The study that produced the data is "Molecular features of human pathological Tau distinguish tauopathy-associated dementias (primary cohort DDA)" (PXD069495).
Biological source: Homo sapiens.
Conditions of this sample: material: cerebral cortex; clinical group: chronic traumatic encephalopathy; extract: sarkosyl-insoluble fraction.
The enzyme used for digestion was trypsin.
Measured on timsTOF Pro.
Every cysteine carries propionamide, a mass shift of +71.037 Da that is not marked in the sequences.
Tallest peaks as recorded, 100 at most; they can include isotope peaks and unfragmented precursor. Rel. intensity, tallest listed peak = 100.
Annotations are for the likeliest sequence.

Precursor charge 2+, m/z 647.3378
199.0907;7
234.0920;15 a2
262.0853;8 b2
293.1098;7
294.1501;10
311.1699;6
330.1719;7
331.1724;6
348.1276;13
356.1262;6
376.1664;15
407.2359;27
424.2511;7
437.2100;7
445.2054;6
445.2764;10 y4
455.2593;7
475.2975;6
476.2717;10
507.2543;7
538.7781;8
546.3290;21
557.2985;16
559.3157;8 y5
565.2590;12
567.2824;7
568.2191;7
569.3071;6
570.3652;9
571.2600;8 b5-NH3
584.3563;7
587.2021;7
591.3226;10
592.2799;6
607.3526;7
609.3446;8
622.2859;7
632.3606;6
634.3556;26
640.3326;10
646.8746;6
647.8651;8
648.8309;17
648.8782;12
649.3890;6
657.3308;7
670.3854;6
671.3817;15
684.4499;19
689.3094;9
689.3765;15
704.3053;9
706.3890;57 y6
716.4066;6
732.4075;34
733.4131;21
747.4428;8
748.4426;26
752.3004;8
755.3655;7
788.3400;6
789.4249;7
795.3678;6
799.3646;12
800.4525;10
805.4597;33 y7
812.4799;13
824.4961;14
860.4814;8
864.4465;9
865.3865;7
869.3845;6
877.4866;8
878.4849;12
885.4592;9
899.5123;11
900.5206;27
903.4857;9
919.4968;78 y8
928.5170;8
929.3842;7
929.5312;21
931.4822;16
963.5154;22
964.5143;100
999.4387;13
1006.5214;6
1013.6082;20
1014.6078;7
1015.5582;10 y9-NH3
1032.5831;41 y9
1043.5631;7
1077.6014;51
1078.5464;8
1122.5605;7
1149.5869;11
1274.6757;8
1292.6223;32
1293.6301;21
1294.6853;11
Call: SCLNVFNNLAK - 99%
Mods: only the fixed ones; Precursor mass error: +4.9 ppm; Explained intensity: 19%; Protein: Intermembrane lipid transfer protein VPS13C (VPS13C, Q709C8); Location: 2394-2404; Protein's organism: Homo sapiens; Precursor neutral mass: 1292.661 Da; Residues the ladder does not order: S1-C2, N8-K11